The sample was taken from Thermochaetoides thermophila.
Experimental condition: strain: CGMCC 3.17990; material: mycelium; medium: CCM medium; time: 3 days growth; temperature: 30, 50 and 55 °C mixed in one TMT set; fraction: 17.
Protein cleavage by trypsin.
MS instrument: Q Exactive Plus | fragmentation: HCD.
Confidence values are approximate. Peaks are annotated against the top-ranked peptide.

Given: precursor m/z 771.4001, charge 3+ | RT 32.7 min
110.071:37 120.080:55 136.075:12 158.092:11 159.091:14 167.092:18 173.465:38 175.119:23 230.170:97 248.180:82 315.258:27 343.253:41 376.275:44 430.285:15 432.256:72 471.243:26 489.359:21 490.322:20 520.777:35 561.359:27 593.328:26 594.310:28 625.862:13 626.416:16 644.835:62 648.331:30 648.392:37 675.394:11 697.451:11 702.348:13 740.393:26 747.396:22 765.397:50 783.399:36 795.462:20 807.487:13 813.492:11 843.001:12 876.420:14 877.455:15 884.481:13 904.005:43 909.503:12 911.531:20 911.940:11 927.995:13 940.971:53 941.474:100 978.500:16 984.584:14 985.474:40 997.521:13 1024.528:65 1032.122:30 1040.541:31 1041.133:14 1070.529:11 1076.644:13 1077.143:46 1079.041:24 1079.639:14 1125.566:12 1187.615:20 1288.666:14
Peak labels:
mz,ion
175.119,y1
432.256,y4
648.331,y6
747.396,y7
941.474,y8
471.243,y8++
1040.541,y9
520.777,y9++
1187.615,y10
594.310,y10++
1288.666,y11
644.835,y11++
702.348,y12++
876.420,y15++
911.940,y16++
985.474,y17++
343.253,b1
490.322,b2
561.359,b3
648.392,b4
795.462,b5
909.503,b6
1024.528,b7
1125.566,b8
783.399,b11++
940.971,b14++
997.521,b15++
158.092,y1-NH3
315.258,a1
765.397,prec-H2O+++
110.071,imm H
120.080,imm F
230.170,tag ion
Best candidate: [+229.1629]-IFASFNDTFVH[+57.0215]VTDLSGR
Confidence: good, 90%
Formula: C102[13C]4H159N26[15N]O31
Calculated mass: 2311.1800 Da
Matched intensity: 63%
Bonds covered: 15 of 17
From protein: 40S ribosomal protein S14-like protein (CTHT_0071230, G0SFL1)
Species: Chaetomium thermophilum
Precursor neutral mass: 2311.178 Da
Order taken from the database: T13-D14, S16-G17